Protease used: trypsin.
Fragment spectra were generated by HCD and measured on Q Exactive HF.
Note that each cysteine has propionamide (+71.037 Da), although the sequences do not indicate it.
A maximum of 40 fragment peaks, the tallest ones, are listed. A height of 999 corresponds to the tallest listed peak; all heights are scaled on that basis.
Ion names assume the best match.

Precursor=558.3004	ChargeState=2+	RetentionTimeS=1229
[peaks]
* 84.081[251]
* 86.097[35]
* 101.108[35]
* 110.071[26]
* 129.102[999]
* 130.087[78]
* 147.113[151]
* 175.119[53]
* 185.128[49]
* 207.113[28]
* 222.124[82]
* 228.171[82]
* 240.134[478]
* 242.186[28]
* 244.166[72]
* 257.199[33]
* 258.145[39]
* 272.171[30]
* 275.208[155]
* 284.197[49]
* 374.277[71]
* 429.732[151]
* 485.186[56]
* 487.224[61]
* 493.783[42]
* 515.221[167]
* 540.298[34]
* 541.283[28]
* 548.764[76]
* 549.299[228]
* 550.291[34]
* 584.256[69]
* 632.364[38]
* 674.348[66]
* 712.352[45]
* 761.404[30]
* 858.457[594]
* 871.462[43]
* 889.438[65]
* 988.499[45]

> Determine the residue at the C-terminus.
Lysine, K.

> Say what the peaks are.
m/z 84.081: imm. K-NH3
m/z 101.108: imm. K
m/z 129.102: y1-H2O+
m/z 130.087: y1-NH3+
m/z 147.113: y1+
m/z 228.171: internal VK
m/z 240.134: b2-H2O+
m/z 257.199: y2-H2O+
m/z 258.145: b2+
m/z 275.208: y2+
m/z 374.277: y3+
m/z 429.732: y7++
m/z 485.186: internal PEEE
m/z 493.783: y8++
m/z 549.299: prec-H2O++
m/z 584.256: internal PEEEV
m/z 632.364: y5+
m/z 712.352: internal PEEEVK
m/z 761.404: y6+
m/z 858.457: y7+

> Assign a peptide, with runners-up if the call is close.
EKPEEEVKK
Confidence: near certain, 99%
Could also be: none